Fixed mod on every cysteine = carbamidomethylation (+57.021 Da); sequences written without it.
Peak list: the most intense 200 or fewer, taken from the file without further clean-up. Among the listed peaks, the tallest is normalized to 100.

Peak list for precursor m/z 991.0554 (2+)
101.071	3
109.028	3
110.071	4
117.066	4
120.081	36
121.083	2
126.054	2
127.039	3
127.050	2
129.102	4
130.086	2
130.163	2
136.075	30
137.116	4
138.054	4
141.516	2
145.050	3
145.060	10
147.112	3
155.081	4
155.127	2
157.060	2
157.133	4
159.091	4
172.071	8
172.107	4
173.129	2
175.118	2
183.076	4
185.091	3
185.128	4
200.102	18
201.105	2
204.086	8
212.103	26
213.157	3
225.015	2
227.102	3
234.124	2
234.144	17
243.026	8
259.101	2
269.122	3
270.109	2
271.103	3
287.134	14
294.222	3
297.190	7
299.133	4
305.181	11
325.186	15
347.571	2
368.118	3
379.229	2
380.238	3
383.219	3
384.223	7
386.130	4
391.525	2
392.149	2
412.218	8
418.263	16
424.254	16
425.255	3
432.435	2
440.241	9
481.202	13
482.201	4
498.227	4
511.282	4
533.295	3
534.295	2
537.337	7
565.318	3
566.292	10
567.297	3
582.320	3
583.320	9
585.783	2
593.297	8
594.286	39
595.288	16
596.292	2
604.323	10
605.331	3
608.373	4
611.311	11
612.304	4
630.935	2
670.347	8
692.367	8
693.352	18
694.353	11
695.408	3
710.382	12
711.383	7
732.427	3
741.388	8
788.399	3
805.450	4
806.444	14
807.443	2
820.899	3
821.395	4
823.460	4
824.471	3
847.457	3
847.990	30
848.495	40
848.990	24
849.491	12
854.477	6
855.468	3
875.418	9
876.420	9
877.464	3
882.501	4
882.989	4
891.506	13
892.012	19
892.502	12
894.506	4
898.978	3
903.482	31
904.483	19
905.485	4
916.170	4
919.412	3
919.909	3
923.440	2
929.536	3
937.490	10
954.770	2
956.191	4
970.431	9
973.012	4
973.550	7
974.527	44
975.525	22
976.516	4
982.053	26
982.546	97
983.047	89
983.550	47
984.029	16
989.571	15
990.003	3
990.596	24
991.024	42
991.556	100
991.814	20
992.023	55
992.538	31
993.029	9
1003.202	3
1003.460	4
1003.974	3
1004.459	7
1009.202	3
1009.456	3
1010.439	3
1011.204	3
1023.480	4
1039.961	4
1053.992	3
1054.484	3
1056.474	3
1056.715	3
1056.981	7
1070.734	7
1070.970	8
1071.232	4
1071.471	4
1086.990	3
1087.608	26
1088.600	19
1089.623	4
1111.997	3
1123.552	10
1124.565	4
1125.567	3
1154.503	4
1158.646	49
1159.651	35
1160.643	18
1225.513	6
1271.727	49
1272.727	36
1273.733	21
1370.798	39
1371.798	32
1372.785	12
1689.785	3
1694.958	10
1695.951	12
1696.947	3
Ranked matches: {"QASPNIVIALAGNKADLASK": "99%"}
Formula: C86H149N25O28; Theoretical neutral mass: 1980.1004 Da; Mass error: -2.1 ppm; Share of listed intensity explained: 60%; Protein match: Ras-related protein Rab-5C (RAB5C, P51148); Location: 122-141; Neutral mass: 1980.096 Da; Residues the ladder does not order: Q1-A2, P4-N5, G12-N13
Ion assignments: a(1) 101.071, y(1)-H2O 129.102, y(1)-NH3 130.086, y(1) 147.112, IA-CO internal 157.133, GN internal 172.071, a(2) 172.107, b(2)-NH3 183.076, SP internal 185.091, IA internal 185.128, b(2) 200.102, b(2) M+1 201.105, PN internal 212.103, IV internal 213.157, y(2) 234.144, b(3)-H2O 269.122, b(3)-NH3 270.109, b(3) 287.134, SPN internal 299.133, y(3) 305.181, PNI internal 325.186, SPNI internal 412.218, y(4) 418.263, PNIV internal 424.254, PNIV internal M+1 425.255, b(5)-NH3 481.202, b(5)-NH3 M+1 482.201, b(5) 498.227, y(5) 533.295, y(5) M+1 534.295, PNIVI internal 537.337, a(6) 583.320, b(6)-H2O 593.297, b(6)-NH3 594.286, b(6)-NH3 M+1 595.288, b(6)-NH3 M+2 596.292, y(6) 604.323, y(6) M+1 605.331, PNIVIA internal 608.373, b(6) 611.311, b(7)-H2O 692.367, b(7)-NH3 693.352, b(7)-NH3 M+1 694.353, b(7) 710.382, b(7) M+1 711.383, y(7) 732.427, b(8)-H2O 805.450, b(8)-NH3 806.444, b(8)-NH3 M+1 807.443, b(8) 823.460, y(17)²⁺ 847.990, y(17)²⁺ M+1 848.495, y(17)²⁺ M+2 848.990, y(17)²⁺ M+3 849.491, b(9)-NH3 877.464, y(18)-H2O²⁺ 882.501, y(18)-NH3²⁺ 882.989, y(18)²⁺ 891.506, y(18)²⁺ M+1 892.012, b(9) 894.506, y(9) 903.482, y(9) M+1 904.483, y(9) M+2 905.485, y(10) 974.527, y(10) M+1 975.525, precursor-H2O²⁺ 982.053, precursor-NH3²⁺ 982.546, precursor-NH3²⁺ M+1 983.047, precursor-NH3²⁺ M+2 983.550, y(11) 1087.608, y(12) 1158.646, y(12) M+1 1159.651, y(13) 1271.727, y(13) M+1 1272.727, y(13) M+2 1273.733, y(14) 1370.798, y(14) M+1 1371.798, y(17) 1694.958, y(17) M+1 1695.951, y(17) M+2 1696.947

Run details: Origin (species): Homo sapiens. Conditions of this sample: extract: whole proteome; method: triplex SILAC (light/medium/heavy), basic reversed-phase fractionation, Q Exactive; silac mix: light lenalidomide 1 uM, medium lenalidomide 10 uM, heavy DMSO; fraction: 16. The peptides come from proteins digested with trypsin. MS/MS fragmentation: HCD.